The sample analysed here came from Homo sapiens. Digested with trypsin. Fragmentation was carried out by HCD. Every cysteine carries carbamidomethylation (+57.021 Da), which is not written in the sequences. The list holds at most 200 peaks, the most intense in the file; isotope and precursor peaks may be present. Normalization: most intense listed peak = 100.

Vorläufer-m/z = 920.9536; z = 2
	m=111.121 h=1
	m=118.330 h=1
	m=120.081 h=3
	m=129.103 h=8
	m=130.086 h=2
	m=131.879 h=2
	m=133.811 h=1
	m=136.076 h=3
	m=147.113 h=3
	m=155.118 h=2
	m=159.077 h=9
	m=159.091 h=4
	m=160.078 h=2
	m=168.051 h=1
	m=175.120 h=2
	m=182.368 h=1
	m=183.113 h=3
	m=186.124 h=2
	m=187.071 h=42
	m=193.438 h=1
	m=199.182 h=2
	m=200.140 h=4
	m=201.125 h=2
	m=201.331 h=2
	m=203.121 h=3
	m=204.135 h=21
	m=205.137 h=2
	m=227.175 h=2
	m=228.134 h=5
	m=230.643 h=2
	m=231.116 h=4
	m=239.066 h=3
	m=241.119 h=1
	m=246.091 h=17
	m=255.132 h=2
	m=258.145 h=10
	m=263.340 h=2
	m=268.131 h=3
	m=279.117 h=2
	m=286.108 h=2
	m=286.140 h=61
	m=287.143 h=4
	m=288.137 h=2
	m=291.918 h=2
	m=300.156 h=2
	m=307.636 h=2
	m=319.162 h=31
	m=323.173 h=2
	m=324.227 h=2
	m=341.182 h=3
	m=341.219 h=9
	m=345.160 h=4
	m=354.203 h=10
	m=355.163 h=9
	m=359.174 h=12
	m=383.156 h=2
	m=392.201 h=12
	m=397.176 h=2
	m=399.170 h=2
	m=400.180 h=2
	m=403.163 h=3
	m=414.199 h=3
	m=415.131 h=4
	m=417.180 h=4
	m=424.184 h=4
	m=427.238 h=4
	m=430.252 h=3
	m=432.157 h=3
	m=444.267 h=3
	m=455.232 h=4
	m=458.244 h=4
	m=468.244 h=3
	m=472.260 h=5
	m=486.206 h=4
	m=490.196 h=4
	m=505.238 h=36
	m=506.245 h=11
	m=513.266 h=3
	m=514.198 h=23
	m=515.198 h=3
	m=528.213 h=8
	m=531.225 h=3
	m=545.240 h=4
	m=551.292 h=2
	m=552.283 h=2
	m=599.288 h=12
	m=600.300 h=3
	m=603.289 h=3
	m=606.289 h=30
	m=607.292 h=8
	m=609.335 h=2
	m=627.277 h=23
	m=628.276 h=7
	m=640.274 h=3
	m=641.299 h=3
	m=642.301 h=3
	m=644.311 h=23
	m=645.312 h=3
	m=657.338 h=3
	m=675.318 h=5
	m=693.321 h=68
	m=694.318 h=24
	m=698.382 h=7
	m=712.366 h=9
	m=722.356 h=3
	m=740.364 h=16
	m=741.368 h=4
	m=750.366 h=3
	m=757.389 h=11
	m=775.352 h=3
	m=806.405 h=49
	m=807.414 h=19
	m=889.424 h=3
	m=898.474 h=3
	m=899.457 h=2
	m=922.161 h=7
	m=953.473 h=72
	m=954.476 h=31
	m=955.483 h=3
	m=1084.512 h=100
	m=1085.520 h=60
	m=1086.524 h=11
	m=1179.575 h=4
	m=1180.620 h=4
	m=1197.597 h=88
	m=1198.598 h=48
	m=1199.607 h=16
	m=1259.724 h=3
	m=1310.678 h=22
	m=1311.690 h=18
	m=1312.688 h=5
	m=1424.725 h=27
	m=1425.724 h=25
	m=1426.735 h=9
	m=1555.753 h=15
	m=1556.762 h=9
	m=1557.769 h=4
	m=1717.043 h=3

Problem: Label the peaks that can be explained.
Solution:
  120.081 imm F
  129.103 y1-H2O
  130.086 y1-NH3
  147.113 y1
  159.077 a2
  159.091 imm W
  160.078 a2 iso1
  183.113 LS-H2O internal
  186.124 y2-H2O
  187.071 b2
  199.182 LL-CO internal
  200.140 NL-CO internal
  201.125 LS internal
  203.121 VM-CO internal
  204.135 y2
  205.137 y2 iso1
  227.175 LL internal
  228.134 NL internal
  231.116 VM internal
  246.091 MN internal
  258.145 a3
  268.131 b3-H2O
  279.117 MF internal
  286.140 b3
  287.143 b3 iso1
  288.137 TW internal
  319.162 y3
  341.219 NLL internal
  345.160 VMN internal
  359.174 MNL internal
  392.201 LMF internal
  399.170 b4-H2O
  403.163 TWD internal
  417.180 b4
  458.244 VMNL internal
  472.260 MNLL internal
  490.196 STWD internal
  505.238 y4
  506.245 y4 iso1
  514.198 b5-NH3
  515.198 b5-NH3 iso1
  531.225 b5
  606.289 y5
  607.292 y5 iso1
  627.277 b6-NH3
  628.276 b6-NH3 iso1
  644.311 b6
  645.312 b6 iso1
  693.321 y6
  694.318 y6 iso1
  740.364 b7-NH3
  741.368 b7-NH3 iso1
  757.389 b7
  806.405 y7
  807.414 y7 iso1
  953.473 y8
  954.476 y8 iso1
  955.483 y8 iso2
  1084.512 y9
  1085.520 y9 iso1
  1086.524 y9 iso2
  1197.597 y10
  1198.598 y10 iso1
  1199.607 y10 iso2
  1310.678 y11
  1311.690 y11 iso1
  1312.688 y11 iso2
  1424.725 y12
  1425.724 y12 iso1
  1426.735 y12 iso2
  1555.753 y13
  1556.762 y13 iso1
  1557.769 y13 iso2

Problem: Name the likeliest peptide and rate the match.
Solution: GEVMNLLMFLSTWDGK
Confidence: 0.99

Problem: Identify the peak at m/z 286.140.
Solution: Assignment for m/z 286.140: b3, i.e. the first 3 residues (GEV), charge 1+.

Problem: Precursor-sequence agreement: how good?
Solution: Taking 920.9522 as the calculated m/z, the error equals +1.5 ppm.

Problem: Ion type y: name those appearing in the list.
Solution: y1, y2, y3, y4, y5, y6, y7, y8, y9, y10, y11, y12 and y13.

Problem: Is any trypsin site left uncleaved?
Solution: No missed cleavages.